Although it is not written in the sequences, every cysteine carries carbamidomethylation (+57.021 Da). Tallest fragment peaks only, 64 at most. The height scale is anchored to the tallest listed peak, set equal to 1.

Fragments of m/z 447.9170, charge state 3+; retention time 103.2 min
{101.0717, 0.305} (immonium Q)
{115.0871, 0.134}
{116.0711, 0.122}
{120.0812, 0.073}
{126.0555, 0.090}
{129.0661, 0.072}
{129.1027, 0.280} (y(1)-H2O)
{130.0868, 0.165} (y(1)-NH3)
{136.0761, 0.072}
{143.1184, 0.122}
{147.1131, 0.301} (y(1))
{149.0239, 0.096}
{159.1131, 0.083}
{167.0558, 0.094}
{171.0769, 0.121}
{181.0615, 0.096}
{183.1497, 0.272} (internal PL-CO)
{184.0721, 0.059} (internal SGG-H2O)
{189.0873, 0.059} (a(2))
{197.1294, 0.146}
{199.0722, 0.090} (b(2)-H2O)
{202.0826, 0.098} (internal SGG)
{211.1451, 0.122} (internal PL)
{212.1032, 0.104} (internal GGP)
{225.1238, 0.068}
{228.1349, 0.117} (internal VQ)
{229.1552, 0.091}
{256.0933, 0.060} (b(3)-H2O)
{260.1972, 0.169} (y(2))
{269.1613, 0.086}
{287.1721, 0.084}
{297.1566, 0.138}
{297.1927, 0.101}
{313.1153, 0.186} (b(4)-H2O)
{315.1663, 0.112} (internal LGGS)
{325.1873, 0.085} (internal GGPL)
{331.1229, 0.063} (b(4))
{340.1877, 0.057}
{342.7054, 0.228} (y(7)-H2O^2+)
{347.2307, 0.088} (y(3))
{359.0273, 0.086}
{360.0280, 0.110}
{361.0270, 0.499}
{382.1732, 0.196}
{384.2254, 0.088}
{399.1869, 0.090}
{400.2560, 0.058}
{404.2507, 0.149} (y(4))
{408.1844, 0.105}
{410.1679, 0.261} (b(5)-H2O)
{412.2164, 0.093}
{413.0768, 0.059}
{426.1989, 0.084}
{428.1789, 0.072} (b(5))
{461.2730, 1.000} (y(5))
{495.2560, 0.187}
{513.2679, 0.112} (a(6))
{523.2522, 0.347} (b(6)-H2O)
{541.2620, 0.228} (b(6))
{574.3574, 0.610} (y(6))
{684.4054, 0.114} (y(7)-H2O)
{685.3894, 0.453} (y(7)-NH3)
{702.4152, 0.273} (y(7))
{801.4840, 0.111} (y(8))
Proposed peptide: ESGGPLVQLGGSLK
Confidence: confident
Other candidates: none
Modified residues: none | Formula: C58H100N16O20 | Theoretical neutral mass: 1340.7300 Da | Mass error: -0.6 ppm | Explained intensity: 65% | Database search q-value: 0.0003 | Neutral mass: 1340.729 Da

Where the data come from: The digestion used trypsin. Fragmentation by HCD; spectra measured on Q Exactive HF.